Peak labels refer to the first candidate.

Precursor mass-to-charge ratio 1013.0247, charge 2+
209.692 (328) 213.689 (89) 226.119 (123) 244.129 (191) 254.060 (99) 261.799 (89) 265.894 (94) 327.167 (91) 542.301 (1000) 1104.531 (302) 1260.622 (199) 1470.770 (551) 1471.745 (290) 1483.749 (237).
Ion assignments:
| m/z | ion |
|---|---|
| 542.301 | y5 |
| 1104.531 | y11 |
| 1260.622 | y13 +GV |
| 1470.770 | y15 +PI |
| 1483.749 | b15 |
| 244.129 | int(DK) |
Leading candidate: [-17.0265]-QVTDKPIGVGFGVSDPAQAR
Match confidence: about even, 60%

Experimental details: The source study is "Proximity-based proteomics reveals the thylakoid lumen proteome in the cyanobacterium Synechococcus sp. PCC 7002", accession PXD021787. Species in the dataset: Synechococcus sp. and Picosynechococcus sp. PCC 7002. The sample: strain: PCC 7002; material: cells; medium: A+ medium, 37 °C, continuous light; treatment: biotin-phenol 2.5 mM 30 min then H2O2 10 mM 1 min (APEX2 labelling); extract: streptavidin enrichment of biotinylated proteins, on-bead trypsin digest. The protein sample was treated with trypsin for digestion. Note that the instrument was Q Exactive HF-X. Multiply charged fragments may be listed at their singly charged m/z, since the data were charge-deconvoluted.